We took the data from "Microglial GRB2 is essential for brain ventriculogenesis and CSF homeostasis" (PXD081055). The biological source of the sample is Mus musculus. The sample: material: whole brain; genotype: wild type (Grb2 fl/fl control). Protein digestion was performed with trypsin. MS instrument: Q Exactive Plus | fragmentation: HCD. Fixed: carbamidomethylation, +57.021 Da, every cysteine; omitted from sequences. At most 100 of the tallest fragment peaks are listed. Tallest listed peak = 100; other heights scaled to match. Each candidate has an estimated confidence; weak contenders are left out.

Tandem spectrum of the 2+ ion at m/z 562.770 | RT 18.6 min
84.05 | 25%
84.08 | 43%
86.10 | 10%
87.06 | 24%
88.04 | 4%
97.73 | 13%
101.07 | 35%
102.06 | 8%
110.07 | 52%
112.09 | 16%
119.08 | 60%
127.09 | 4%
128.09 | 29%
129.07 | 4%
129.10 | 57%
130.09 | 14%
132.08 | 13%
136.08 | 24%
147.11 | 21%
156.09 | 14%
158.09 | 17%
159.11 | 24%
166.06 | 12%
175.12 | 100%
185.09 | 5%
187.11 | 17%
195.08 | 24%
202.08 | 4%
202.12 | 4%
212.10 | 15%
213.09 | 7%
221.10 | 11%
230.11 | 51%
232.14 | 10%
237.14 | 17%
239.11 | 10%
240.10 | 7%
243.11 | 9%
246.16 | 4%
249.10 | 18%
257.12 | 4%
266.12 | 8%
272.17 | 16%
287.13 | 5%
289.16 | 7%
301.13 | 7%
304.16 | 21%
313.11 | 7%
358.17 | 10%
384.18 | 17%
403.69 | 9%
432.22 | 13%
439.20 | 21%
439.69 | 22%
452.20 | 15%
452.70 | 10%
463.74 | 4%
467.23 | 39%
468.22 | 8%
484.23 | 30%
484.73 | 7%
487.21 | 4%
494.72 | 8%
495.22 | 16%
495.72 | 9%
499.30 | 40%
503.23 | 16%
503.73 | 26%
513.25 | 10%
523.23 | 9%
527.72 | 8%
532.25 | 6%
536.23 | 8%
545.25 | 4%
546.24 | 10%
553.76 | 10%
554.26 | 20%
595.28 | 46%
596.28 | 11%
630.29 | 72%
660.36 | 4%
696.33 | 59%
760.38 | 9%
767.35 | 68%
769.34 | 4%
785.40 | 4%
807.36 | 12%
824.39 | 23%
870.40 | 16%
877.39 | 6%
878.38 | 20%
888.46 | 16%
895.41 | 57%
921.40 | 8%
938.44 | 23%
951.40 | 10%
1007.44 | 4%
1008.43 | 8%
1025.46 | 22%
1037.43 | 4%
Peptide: VSNQTYQER
Posterior probability: 0.99
Modifications: none | Elemental formula: C46H73N15O18 | Theoretical neutral mass: 1123.5258 Da | Share of listed intensity explained: 31% | Bonds covered: 8 of 8 | Source protein: Ephexin-1 (Ngef, Q8CHT1) | Position in protein: 367-375 | Neutral mass: 1123.525 Da | Cleavage: one end was not made by the enzyme | Order taken from the database: none
Fragment matches: 175.12 (y1); 696.33 (y5); 595.28 (y4); 101.07 (imm(Q)); 84.05 (imm(E-H2O)); 87.06 (imm(N)); 136.08 (imm(Y)); 159.11 (a2); 824.39 (y6); 938.44 (y7); 1025.46 (y8); 304.16 (y2); 554.26 (precursor-NH3++); 187.11 (b2); 158.09 (y1-NH3); 112.09 (imm(R-NH3)); 432.22 (y3); 807.36 (y6-NH3); 553.76 (precursor-H2O++); 403.69 (y6-H2O++); 1008.43 (y8-NH3); 102.06 (imm(E)); 921.40 (y7-NH3); 287.13 (y2-NH3); 1007.44 (y8-H2O)